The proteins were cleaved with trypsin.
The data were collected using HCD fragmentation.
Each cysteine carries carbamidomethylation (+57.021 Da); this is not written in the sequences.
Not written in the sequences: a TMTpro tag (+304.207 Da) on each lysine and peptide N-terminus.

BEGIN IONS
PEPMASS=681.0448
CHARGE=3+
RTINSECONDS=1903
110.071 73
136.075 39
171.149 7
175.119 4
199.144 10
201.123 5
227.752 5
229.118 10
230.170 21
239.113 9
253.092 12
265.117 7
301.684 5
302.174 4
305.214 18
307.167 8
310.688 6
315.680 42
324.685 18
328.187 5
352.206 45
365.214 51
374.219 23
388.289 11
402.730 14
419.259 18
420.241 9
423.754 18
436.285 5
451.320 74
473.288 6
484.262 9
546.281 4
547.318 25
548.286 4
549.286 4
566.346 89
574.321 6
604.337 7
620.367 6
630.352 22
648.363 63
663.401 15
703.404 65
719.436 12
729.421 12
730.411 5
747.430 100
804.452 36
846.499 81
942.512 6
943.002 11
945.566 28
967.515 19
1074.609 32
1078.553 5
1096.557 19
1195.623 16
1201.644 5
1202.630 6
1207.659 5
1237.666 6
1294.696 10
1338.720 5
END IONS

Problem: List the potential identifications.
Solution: NQTVVVEYTHDK
Estimated confidence: 0.99

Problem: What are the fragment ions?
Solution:
* 110.071 = Imm-H
* 136.075 = Imm-Y
* 171.149 = internal VV-28
* 199.144 = internal VV
* 201.123 = internal TV
* 229.118 = internal VE
* 239.113 = internal TH
* 253.092 = internal HD
* 265.117 = internal YT
* 305.214 = cleaved tag
* 328.187 = internal VVE
* 352.206 = y3^2
* 402.730 = y4^2
* 419.259 = b1
* 451.320 = y1
* 484.262 = y5^2
* 547.318 = b2
* 566.346 = y2
* 620.367 = a3
* 630.352 = b3-18
* 648.363 = b3
* 703.404 = y3
* 719.436 = a4
* 729.421 = b4-18
* 730.411 = b4-17
* 747.430 = b4
* 804.452 = y4
* 846.499 = b5
* 945.566 = b6
* 967.515 = y5
* 1074.609 = b7
* 1078.553 = y6-18
* 1096.557 = y6
* 1195.623 = y7
* 1237.666 = b8
* 1294.696 = y8
* 1338.720 = b9

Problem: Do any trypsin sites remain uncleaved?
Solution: None present.

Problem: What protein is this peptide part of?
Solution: E3 ubiquitin-protein ligase pellino homolog 2 (PELI2, Q9HAT8), residues 86 to 97.

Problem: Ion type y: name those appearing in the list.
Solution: y1, y2, y3, y4, y5, y6, y7 and y8.

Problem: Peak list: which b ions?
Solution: b1, b2, b3, b4, b5, b6, b7, b8 and b9.